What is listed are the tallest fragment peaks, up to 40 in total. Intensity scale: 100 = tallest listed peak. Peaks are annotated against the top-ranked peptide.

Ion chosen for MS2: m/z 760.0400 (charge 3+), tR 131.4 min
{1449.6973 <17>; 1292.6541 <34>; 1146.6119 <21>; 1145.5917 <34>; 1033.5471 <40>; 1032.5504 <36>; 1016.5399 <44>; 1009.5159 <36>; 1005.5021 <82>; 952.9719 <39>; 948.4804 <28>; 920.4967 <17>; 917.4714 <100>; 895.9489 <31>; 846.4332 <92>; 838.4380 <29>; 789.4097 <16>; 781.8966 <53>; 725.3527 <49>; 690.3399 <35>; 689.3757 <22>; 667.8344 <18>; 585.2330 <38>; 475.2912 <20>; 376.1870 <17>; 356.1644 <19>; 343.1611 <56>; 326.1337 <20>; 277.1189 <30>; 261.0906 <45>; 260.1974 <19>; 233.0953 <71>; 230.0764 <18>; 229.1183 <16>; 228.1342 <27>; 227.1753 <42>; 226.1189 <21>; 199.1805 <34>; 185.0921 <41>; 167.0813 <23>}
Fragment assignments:
260.1974  y2 +IK
475.2912  y4 +NT
948.4804  y8
1005.5021  y9 +G
667.8344  y12^2 +SNK
1449.6973  y13 +D
725.3527  y13^2
781.8966  y14^2 +I
838.4380  y15^2 +L
895.9489  y16^2 +D
952.9719  y17^2 +N
1009.5159  y18^2 +L
261.0906  b2 +EM
356.1644  b3-H2O
585.2330  b5-H2O
233.0953  a2
199.1805  int. LI-CO
227.1753  int. LI
228.1342  int. LN
229.1183  int. DL
230.0764  int. ND
343.1611  int. LND
Potential peptides: {"EMLNDLIDSNKGPFNDNTIK": "99%"}
Calculated monoisotopic mass: 2277.0947 Da; Mass error: +1.5 ppm; Backbone bonds with an ion: 11 of 19; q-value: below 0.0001; Order not fixed by the main ion series: E1-M2, S9-K11, P13-D16, N17-T18, I19-K20

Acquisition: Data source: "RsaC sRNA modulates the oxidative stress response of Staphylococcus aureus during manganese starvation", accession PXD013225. Sample organism: Staphylococcus aureus. Conditions of this sample: material: cytoplasmic proteins; method: label-free nanoLC-MS/MS. Digest: trypsin.